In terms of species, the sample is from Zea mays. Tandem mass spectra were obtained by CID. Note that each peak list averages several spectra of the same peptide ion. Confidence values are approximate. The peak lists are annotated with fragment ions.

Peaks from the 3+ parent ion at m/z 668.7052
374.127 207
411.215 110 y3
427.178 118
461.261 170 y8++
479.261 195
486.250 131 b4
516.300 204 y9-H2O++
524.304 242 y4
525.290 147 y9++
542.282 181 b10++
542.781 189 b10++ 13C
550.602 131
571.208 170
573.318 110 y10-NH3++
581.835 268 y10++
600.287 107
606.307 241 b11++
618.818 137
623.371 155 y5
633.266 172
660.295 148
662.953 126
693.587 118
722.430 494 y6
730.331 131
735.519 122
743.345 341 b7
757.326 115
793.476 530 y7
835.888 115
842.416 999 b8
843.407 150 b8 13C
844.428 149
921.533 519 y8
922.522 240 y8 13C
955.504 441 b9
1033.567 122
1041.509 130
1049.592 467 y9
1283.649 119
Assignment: IEKDDAAVLQQAVVIYTK 0.99
Modifications: none; Chemical formula: C90H150N22O29; Explained intensity: 71%; Bond coverage: 10 of 17; Stretches of unproven order: I1-D4, D5-A7, Y16-K18